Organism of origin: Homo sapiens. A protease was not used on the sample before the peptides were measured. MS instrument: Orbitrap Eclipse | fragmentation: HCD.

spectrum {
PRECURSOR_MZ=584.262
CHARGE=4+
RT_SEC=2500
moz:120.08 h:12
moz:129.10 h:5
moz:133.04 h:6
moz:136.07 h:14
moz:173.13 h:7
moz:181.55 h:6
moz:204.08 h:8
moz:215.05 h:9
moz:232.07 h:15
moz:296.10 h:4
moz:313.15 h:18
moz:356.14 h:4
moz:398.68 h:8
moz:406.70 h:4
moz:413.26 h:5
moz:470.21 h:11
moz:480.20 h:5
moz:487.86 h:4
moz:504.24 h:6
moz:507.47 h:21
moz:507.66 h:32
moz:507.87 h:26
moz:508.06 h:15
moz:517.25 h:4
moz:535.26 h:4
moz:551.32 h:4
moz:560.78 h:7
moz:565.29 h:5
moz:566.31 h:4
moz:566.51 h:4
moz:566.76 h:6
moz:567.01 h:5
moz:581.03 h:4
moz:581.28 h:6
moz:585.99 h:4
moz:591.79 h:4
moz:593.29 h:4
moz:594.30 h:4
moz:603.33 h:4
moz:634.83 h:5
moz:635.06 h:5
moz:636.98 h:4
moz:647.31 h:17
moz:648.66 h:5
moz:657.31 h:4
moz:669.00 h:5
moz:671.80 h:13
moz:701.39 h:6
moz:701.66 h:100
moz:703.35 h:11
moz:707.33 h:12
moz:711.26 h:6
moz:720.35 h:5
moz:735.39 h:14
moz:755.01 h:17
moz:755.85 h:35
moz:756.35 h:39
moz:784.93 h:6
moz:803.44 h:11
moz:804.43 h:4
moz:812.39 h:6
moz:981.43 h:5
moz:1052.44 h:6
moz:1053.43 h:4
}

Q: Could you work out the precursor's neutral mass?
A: 2333.019 Da [(m/z − 1.00728) × 4].

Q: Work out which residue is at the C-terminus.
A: That is cysteine (C).

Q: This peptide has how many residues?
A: 19 residues in total.

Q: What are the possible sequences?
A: AC[Carbamidomethyl]YC[Carbamidomethyl]RIPAC[Carbamidomethyl]IAGERRYGTC[Carbamidomethyl], very strong

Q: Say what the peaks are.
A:
C(cam) immonium	133.04
Y immonium	136.07
a(2)	204.08
b(2)	232.07
b(5)^2	356.14
y(6)^2	406.70
int YC[Carbamidomethyl]R	480.20
y(13)^3	504.24
y(9)^2	535.26
y(18)^4	566.51
y(18)^4+i	566.76
y(18)^4+2i	567.01
y(10)^2	591.79
int YC[Carbamidomethyl]RI	593.29
y(16)^3	647.31
y(11)^2	671.80
y(17)^3	701.66
y(12)^2	707.33
b(5)	711.26
y(18)^3	755.01
y(13)^2	755.85
y(13)^2+i	756.35
y(6)	812.39
y(8)-NH3	981.43
y(9)-NH3	1052.44